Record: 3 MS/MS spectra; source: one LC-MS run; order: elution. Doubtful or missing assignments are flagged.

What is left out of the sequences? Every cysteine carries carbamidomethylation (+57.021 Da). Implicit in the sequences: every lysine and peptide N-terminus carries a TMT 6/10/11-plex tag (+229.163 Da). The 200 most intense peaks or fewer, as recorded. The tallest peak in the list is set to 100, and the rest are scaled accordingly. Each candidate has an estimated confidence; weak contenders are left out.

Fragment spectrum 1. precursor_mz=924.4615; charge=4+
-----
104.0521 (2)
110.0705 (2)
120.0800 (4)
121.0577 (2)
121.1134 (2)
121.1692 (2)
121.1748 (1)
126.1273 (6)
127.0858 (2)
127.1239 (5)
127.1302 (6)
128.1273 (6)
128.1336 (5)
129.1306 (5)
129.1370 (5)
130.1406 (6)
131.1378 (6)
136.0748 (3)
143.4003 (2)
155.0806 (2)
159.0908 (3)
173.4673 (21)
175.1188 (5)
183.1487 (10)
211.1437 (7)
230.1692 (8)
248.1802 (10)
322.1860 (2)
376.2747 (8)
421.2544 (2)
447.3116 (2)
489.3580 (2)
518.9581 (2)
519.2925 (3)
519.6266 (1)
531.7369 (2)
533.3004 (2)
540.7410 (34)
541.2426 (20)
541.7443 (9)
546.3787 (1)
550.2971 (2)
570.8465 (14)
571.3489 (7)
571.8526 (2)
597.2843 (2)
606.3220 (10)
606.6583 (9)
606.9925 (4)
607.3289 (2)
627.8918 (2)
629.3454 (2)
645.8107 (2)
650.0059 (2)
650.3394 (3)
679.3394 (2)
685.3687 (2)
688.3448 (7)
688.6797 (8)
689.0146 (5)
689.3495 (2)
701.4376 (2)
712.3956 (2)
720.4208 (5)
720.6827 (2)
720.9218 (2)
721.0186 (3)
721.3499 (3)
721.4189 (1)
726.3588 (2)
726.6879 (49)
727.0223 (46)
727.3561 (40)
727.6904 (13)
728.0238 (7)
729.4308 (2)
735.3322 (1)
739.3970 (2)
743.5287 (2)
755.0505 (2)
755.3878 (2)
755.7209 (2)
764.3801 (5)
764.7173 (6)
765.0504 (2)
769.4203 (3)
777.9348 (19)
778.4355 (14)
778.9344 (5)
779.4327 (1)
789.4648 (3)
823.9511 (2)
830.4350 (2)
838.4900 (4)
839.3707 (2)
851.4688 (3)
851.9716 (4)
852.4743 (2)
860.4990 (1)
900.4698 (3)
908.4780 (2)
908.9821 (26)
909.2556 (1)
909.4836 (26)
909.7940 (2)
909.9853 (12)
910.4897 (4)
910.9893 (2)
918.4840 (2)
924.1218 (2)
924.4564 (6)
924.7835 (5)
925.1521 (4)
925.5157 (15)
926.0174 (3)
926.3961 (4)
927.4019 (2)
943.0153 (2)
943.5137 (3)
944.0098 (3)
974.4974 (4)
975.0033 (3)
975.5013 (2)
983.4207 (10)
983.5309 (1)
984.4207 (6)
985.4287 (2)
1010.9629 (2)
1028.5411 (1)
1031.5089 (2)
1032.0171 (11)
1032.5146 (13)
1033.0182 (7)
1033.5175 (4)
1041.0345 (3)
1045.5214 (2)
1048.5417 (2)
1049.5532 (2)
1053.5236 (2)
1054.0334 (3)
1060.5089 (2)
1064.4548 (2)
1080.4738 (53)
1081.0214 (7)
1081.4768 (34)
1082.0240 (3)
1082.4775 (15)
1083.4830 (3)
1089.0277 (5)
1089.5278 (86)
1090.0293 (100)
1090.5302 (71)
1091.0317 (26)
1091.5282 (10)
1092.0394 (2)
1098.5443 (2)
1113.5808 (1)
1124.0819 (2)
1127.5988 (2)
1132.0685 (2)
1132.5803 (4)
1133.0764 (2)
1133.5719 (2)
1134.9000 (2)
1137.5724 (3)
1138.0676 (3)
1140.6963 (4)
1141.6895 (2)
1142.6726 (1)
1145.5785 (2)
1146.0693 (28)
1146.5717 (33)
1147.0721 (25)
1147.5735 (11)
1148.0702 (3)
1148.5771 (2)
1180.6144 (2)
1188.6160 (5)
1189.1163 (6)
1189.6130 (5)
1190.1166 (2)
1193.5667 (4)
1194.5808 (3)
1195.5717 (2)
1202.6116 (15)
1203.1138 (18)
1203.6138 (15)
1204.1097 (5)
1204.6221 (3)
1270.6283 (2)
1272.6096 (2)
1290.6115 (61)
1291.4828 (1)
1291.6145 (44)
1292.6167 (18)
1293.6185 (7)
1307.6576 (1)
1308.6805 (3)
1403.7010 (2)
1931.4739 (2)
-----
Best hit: RKPGQDIGEDFDMDDLLPLPGSCEEVFR as its M+1 isotope
Reliability: secure, 99%
Lower-ranked matches: none
Peaks accounted for:
imm. M: 104.0521
imm. F: 120.0800
reporter ion: 126.1273
internal PG-CO: 127.0858
reporter ion: 127.1239
reporter ion: 127.1302
reporter ion: 128.1273
reporter ion: 128.1336
reporter ion: 129.1306
reporter ion: 129.1370
reporter ion: 130.1406
reporter ion: 131.1378
internal PG: 155.0806
y1: 175.1188
internal LP-CO: 183.1487
internal LP: 211.1437
tag ion: 230.1692
y2: 322.1860
y3: 421.2544
b10(3+): 518.9581
b10(3+) 13C: 519.2925
b10(3+) 13C2: 519.6266
y9-H2O(2+): 531.7369
y9(2+): 540.7410
y9(2+) 13C: 541.2426
y9(2+) 13C2: 541.7443
y4: 550.2971
b6(2+): 570.8465
b6(2+) 13C: 571.3489
b6(2+) 13C2: 571.8526
y10(2+): 597.2843
b12(3+): 606.3220
b12(3+) 13C: 606.6583
b12(3+) 13C2: 606.9925
b12(3+) 13C3: 607.3289
y11(2+): 645.8107
b13(3+): 650.0059
b13(3+) 13C: 650.3394
y5: 679.3394
b14(3+): 688.3448
b14(3+) 13C: 688.6797
b14(3+) 13C2: 689.0146
b14(3+) 13C3: 689.3495
b9(2+): 720.4208
b9(2+) 13C: 720.9218
b9(2+) 13C2: 721.4189
b15(3+): 726.6879
b15(3+) 13C: 727.0223
b15(3+) 13C2: 727.3561
b15(3+) 13C3: 727.6904
b2: 743.5287
b16(3+): 764.3801
b16(3+) 13C: 764.7173
b16(3+) 13C2: 765.0504
b10-NH3(2+): 769.4203
b10(2+): 777.9348
b10(2+) 13C: 778.4355
b10(2+) 13C2: 778.9344
b10(2+) 13C3: 779.4327
y6: 839.3707
b11(2+): 851.4688
b11(2+) 13C: 851.9716
b11(2+) 13C2: 852.4743
b12-NH3(2+): 900.4698
b12(2+): 908.9821
b12(2+) 13C: 909.4836
b12(2+) 13C2: 909.9853
b12(2+) 13C3: 910.4897
y7: 926.3961
y7 13C: 927.4019
b13(2+): 974.4974
b13(2+) 13C: 975.0033
b13(2+) 13C2: 975.5013
y8: 983.4207
y8 13C: 984.4207
y8 13C2: 985.4287
b14(2+): 1032.0171
b14(2+) 13C: 1032.5146
b14(2+) 13C2: 1033.0182
b14(2+) 13C3: 1033.5175
y9: 1080.4738
b15-NH3(2+): 1081.0214
y9 13C: 1081.4768
y9 13C2: 1082.4775
y9 13C3: 1083.4830
b15(2+): 1089.5278
b15(2+) 13C: 1090.0293
b15(2+) 13C2: 1090.5302
b15(2+) 13C3: 1091.0317
b6: 1140.6963
b16(2+): 1146.0693
b16(2+) 13C: 1146.5717
b16(2+) 13C2: 1147.0721
b16(2+) 13C3: 1147.5735
y10: 1193.5667
b17(2+): 1202.6116
b17(2+) 13C: 1203.1138
b17(2+) 13C2: 1203.6138
b17(2+) 13C3: 1204.1097
y11-H2O: 1272.6096
y11: 1290.6115
y11 13C: 1291.6145
y11 13C2: 1292.6167
y11 13C3: 1293.6185
y12: 1403.7010

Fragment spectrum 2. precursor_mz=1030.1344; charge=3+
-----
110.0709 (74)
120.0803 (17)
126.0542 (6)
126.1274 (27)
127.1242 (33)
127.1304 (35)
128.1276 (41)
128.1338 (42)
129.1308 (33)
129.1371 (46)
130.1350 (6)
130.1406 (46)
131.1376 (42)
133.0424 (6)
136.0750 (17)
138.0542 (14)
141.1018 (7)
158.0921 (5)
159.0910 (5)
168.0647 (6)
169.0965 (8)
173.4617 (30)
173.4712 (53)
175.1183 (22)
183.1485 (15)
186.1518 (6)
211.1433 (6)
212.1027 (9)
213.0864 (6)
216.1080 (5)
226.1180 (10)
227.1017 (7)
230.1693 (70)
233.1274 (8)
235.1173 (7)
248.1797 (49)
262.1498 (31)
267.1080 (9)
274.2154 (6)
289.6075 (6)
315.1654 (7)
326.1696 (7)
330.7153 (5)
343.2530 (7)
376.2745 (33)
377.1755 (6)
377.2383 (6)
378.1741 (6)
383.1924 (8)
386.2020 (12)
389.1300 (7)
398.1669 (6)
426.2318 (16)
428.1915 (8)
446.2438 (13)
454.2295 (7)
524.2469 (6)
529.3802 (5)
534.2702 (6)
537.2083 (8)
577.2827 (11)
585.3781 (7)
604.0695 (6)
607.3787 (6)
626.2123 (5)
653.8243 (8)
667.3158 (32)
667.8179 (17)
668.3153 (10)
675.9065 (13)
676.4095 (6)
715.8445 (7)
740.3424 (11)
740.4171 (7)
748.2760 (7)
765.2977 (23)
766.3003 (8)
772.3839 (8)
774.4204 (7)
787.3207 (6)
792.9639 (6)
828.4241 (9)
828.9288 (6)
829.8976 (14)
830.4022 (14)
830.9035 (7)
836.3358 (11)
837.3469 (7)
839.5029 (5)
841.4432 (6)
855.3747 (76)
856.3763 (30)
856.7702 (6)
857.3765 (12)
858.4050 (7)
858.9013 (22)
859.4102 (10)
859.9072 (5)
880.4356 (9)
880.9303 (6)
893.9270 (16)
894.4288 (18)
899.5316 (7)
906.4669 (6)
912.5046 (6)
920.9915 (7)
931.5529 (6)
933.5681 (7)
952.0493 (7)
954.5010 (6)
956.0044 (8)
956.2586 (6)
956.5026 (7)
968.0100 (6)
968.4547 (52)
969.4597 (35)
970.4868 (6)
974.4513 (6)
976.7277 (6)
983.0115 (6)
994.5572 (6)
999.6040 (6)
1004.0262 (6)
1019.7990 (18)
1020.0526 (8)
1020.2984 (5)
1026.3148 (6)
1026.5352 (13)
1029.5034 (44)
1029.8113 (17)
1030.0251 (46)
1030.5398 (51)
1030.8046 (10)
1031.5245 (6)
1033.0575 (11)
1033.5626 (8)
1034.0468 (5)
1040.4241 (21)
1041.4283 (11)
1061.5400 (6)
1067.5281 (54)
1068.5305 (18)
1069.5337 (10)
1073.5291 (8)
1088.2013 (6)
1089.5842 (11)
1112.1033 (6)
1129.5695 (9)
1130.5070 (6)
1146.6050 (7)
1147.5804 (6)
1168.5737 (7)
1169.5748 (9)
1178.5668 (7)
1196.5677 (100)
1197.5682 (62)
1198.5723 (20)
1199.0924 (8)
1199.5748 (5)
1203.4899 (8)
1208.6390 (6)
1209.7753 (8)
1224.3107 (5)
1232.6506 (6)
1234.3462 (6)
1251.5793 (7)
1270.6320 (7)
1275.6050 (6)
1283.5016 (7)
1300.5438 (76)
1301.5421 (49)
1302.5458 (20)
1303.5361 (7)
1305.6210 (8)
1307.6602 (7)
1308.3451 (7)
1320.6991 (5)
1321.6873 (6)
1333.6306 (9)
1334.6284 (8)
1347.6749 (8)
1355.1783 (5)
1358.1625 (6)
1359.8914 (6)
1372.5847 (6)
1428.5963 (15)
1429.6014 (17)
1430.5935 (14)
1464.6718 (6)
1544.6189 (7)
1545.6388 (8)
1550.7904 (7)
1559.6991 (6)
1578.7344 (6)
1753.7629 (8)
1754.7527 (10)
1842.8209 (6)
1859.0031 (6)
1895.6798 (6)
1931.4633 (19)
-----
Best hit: TDMYDLVEHPLDGAPYGFAPMCDSR as its M+2 isotope
Reliability: secure, 99%
Lower-ranked matches: none
Peaks accounted for:
imm. H: 110.0709
imm. F: 120.0803
reporter ion: 126.1274
reporter ion: 127.1242
reporter ion: 127.1304
reporter ion: 128.1276
reporter ion: 128.1338
reporter ion: 129.1308
reporter ion: 129.1371
reporter ion: 130.1350
reporter ion: 130.1406
reporter ion: 131.1376
imm. C(cam): 133.0424
imm. Y: 136.0750
internal AP-CO: 141.1018
y1-NH3: 158.0921
internal AP: 169.0965
y1: 175.1183
internal PL-CO: 183.1485
internal PL: 211.1433
internal GAP: 226.1180
tag ion: 230.1693
internal HP: 235.1173
y2: 262.1498
internal EH: 267.1080
internal PLD: 326.1696
y3: 377.1755
internal PLDG: 383.1924
internal PMC: 389.1300
b2: 446.2438
internal PLDGA: 454.2295
y4: 537.2083
b3: 577.2827
b9(2+): 667.3158
b9(2+) 13C: 667.8179
b9(2+) 13C2: 668.3153
b10(2+): 715.8445
b4: 740.3424
y6-NH3: 748.2760
y6: 765.2977
y6 13C: 766.3003
b11(2+): 772.3839
b12(2+): 829.8976
b12(2+) 13C: 830.4022
b12(2+) 13C2: 830.9035
y7: 836.3358
b5: 855.3747
b5 13C: 856.3763
b5 13C2: 857.3765
b13(2+): 858.4050
b13(2+) 13C: 858.9013
b13(2+) 13C2: 859.4102
b13(2+) 13C3: 859.9072
b14(2+): 893.9270
b14(2+) 13C: 894.4288
b6: 968.4547
b6 13C: 969.4597
y9: 1040.4241
y9 13C: 1041.4283
b7: 1067.5281
b7 13C: 1068.5305
b7 13C2: 1069.5337
a8: 1168.5737
a8 13C: 1169.5748
b8-H2O: 1178.5668
b8: 1196.5677
b8 13C: 1197.5682
b8 13C2: 1198.5723
b8 13C3: 1199.5748
y10: 1203.4899
b21(2+): 1275.6050
y11: 1300.5438
y11 13C: 1301.5421
y11 13C2: 1302.5458
b9: 1333.6306
b9 13C: 1334.6284
y13: 1428.5963
y13 13C: 1429.6014
y13 13C2: 1430.5935
y16: 1753.7629
y16 13C: 1754.7527

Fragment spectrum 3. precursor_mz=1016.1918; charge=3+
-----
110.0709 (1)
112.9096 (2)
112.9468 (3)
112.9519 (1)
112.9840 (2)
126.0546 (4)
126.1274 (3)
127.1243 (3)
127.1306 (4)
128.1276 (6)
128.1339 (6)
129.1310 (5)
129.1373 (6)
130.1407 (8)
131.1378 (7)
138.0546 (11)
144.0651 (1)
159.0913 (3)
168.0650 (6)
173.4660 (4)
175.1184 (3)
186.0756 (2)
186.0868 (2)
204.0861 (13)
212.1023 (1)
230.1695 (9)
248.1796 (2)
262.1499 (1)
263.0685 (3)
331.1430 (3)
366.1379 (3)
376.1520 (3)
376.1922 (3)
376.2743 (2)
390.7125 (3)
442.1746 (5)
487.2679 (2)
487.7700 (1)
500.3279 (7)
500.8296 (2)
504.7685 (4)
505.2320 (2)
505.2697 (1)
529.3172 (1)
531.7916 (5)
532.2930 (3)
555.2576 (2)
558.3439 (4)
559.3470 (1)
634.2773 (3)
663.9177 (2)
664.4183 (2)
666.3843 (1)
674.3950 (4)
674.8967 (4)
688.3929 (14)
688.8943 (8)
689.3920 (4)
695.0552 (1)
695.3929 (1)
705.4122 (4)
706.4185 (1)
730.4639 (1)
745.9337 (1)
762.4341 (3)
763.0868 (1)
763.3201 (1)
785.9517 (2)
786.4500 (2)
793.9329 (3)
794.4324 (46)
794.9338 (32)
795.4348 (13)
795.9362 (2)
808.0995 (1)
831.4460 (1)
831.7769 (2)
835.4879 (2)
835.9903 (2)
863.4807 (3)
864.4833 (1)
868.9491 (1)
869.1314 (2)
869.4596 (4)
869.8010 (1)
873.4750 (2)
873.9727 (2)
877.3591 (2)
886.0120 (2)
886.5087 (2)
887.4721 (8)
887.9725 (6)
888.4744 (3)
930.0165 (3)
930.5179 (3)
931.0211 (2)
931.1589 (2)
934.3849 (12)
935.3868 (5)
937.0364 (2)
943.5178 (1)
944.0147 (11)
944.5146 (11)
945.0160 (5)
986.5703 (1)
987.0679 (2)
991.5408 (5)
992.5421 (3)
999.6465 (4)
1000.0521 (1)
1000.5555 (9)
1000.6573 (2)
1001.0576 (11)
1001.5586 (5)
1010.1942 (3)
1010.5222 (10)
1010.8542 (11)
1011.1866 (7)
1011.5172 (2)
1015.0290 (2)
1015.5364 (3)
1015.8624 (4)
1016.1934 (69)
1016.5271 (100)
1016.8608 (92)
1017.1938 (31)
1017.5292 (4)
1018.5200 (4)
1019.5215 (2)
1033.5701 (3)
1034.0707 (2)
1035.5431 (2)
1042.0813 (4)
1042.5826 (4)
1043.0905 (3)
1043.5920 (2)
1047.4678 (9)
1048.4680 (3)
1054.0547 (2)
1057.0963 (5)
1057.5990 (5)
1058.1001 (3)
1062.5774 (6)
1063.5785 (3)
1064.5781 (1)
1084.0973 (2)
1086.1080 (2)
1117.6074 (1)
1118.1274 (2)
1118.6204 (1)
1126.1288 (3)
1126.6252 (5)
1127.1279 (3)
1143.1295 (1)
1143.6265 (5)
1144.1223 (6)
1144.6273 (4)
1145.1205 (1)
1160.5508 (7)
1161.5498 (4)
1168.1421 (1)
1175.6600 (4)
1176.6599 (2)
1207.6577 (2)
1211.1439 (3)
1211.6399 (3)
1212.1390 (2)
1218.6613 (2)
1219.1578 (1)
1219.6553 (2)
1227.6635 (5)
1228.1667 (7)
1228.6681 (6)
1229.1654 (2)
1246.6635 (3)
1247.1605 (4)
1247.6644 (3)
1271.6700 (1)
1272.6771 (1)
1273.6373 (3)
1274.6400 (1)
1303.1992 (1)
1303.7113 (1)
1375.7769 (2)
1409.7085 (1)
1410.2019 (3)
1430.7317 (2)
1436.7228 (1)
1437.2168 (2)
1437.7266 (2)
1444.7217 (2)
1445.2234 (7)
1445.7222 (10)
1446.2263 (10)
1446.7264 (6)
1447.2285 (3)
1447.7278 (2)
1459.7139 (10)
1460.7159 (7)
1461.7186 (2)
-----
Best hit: CLGQ(-17.03)LAYKPDWLLLGNEEENSR
Reliability: favoured, 70%
Lower-ranked matches: none
Peaks accounted for:
reporter ion: 126.1274
reporter ion: 127.1243
reporter ion: 127.1306
reporter ion: 128.1276
reporter ion: 128.1339
reporter ion: 129.1310
reporter ion: 129.1373
reporter ion: 130.1407
reporter ion: 131.1378
imm. W: 159.0913
y1: 175.1184
tag ion: 230.1695
y2: 262.1499
y3: 376.1922
y4: 505.2320
y5: 634.2773
b8(2+): 688.3929
b8(2+) 13C: 688.8943
b8(2+) 13C2: 689.3920
y6: 763.3201
b10(2+): 794.4324
b10(2+) 13C: 794.9338
b10(2+) 13C2: 795.4348
b10(2+) 13C3: 795.9362
y7: 877.3591
b11(2+): 887.4721
b11(2+) 13C: 887.9725
b11(2+) 13C2: 888.4744
y8: 934.3849
y8 13C: 935.3868
b12(2+): 944.0147
b12(2+) 13C: 944.5146
b12(2+) 13C2: 945.0160
b13-H2O(2+): 991.5408
b13(2+): 1000.5555
b13(2+) 13C: 1001.0576
b13(2+) 13C2: 1001.5586
parent-H2O(3+): 1010.1942
parent-NH3(3+): 1010.5222
parent-NH3(3+) 13C: 1010.8542
parent-NH3(3+) 13C2: 1011.1866
parent-NH3(3+) 13C3: 1011.5172
parent(3+): 1016.1934
parent(3+) 13C: 1016.5271
parent(3+) 13C2: 1016.8608
parent(3+) 13C3: 1017.1938
b7: 1018.5200
b7 13C: 1019.5215
y9: 1047.4678
y9 13C: 1048.4680
b14(2+): 1057.0963
b14(2+) 13C: 1057.5990
b14(2+) 13C2: 1058.1001
y10: 1160.5508
y10 13C: 1161.5498
b18(2+): 1271.6700
y11: 1273.6373
y11 13C: 1274.6400
b8: 1375.7769
b21(2+): 1436.7228
b21(2+) 13C: 1437.2168
b21(2+) 13C2: 1437.7266
y12: 1459.7139
y12 13C: 1460.7159
y12 13C2: 1461.7186

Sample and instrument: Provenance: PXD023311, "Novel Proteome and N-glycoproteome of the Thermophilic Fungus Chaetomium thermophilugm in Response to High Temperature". Sample organism: Thermochaetoides thermophila. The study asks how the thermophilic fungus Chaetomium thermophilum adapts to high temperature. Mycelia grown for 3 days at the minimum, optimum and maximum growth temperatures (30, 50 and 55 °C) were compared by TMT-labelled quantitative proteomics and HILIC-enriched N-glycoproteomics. Recorded for this sample: strain: CGMCC 3.17990; material: mycelium; medium: CCM medium; time: 3 days growth; temperature: 30, 50 and 55 °C mixed in one TMT set; fraction: 12. Digest: trypsin. Instrument = Q Exactive Plus; fragmentation = HCD.